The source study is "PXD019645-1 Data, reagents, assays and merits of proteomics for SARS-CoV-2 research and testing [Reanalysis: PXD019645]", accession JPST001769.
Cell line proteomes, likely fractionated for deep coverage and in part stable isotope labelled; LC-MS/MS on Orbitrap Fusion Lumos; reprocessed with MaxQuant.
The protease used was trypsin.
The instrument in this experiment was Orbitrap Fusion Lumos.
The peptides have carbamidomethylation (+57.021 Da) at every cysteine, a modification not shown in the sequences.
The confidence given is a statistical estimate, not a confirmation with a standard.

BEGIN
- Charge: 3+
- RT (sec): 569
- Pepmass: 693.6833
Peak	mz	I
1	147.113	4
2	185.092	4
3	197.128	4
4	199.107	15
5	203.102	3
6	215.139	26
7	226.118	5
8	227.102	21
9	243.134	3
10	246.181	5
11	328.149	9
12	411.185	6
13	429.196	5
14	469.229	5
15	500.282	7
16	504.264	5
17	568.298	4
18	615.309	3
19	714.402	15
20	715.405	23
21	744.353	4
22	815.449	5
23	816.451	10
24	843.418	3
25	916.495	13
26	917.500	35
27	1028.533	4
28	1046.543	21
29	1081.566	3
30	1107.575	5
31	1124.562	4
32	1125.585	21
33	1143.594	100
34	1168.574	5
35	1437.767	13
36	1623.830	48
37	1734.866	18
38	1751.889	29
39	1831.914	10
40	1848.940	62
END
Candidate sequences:
- ETPQGELRPEVVEDEVPR (confidence 98%)
Modifications: none | Chemical formula: C88H143N25O33 | Matched intensity: 37% | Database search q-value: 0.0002 | Order taken from the database: E1-T2, G5-E6, L7-R8, P9-V11, E15-R18
Assignments:
203.10: a(2)
328.15: b(3)
500.28: y(4)
615.31: y(5)
744.35: y(6)
843.42: y(7)
1168.57: y(10)
1437.77: y(12)
1623.83: y(14)
1734.87: y(15)-17
1751.89: y(15)
1831.91: y(16)-17
1848.94: y(16)